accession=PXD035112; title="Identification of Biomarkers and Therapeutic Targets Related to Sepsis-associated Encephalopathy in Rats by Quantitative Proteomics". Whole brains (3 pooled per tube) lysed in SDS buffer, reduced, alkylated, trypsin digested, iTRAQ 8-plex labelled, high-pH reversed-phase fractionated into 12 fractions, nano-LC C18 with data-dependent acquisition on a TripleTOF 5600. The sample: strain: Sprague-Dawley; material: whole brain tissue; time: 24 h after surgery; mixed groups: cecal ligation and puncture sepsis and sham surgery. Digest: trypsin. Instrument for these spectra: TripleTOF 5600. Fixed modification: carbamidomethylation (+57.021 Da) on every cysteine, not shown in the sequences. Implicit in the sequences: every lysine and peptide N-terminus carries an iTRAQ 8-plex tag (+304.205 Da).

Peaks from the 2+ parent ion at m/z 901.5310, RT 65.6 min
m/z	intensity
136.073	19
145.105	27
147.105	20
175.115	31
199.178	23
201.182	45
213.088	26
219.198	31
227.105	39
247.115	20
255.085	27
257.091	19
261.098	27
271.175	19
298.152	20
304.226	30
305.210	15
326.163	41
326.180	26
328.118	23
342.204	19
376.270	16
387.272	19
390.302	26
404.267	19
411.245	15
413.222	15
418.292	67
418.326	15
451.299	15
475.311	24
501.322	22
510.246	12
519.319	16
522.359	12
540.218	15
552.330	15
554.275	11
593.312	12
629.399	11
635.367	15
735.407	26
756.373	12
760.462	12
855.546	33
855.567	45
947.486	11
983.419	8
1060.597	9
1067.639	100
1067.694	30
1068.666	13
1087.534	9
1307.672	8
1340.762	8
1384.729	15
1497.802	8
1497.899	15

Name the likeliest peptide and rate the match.
LTTDPDLILEVLR, probability 99%

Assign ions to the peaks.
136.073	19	none
145.105	27	none
147.105	20	none
175.115	31	none
199.178	23	none
201.182	45	none
213.088	26	none
219.198	31	none
227.105	39	none
247.115	20	none
255.085	27	none
257.091	19	none
261.098	27	none
271.175	19	y2-NH3
298.152	20	none
304.226	30	none
305.210	15	whole tag
326.163	41	none
326.180	26	none
328.118	23	none
342.204	19	int. DLI
376.270	16	none
387.272	19	y3
390.302	26	a1
404.267	19	none
411.245	15	none
413.222	15	none
418.292	67	b1
418.326	15	none
451.299	15	none
475.311	24	none
501.322	22	none
510.246	12	none
519.319	16	none
522.359	12	none
540.218	15	none
552.330	15	none
554.275	11	none
593.312	12	none
629.399	11	y5
635.367	15	none
735.407	26	b4
756.373	12	none
760.462	12	none
855.546	33	none
855.567	45	y7
947.486	11	b6
983.419	8	none
1060.597	9	b7
1067.639	100	y9
1067.694	30	none
1068.666	13	none
1087.534	9	none
1307.672	8	none
1340.762	8	none
1384.729	15	none
1497.802	8	none
1497.899	15	none

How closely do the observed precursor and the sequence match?
Error -1.6 ppm vs. calculated m/z 901.5325.

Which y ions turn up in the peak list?
y3, y5, y7 and y9.

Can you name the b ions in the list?
b1, b4, b6 and b7.